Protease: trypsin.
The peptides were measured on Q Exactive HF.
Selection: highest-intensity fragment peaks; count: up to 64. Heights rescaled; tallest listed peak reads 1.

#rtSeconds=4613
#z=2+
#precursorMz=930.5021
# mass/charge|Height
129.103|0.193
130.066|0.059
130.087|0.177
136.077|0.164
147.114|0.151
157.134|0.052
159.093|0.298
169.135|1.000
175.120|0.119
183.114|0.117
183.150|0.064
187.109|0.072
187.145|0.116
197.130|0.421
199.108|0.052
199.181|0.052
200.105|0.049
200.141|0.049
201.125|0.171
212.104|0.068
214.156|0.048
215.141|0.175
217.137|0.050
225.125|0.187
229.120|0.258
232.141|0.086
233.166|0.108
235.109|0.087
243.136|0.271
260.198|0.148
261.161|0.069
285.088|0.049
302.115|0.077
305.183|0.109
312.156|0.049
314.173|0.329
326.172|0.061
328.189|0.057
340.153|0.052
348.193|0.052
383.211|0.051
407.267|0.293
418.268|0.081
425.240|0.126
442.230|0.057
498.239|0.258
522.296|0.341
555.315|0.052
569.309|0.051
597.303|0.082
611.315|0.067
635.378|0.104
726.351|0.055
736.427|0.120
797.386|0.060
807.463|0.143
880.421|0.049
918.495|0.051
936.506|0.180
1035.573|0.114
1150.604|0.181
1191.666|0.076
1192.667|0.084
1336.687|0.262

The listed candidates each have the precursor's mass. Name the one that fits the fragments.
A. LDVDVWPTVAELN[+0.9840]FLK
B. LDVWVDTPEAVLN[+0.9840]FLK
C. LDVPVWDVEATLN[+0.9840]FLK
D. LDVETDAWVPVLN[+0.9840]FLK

Pick C, LDVPVWDVEATLN[+0.9840]FLK. The counts of b and y ions that match are 8 for A, 7 for B, 14 for C and 7 for D.

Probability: 0.99
What each peak is:
y1-H2O	129.103
y1-NH3	130.087
y1	147.114
immonium W	159.093
a2	201.125
b2	229.120
y2	260.198
internal-DVP	312.156
b3	328.189
internal-PVW	383.211
y3	407.267
b4	425.240
internal-PVWD	498.239
y4	522.296
internal-PVWDV	597.303
y5	635.378
internal-PVWDVE	726.351
y6	736.427
y7	807.463
y8-H2O	918.495
y8	936.506
y9	1035.573
y10	1150.604
y11	1336.687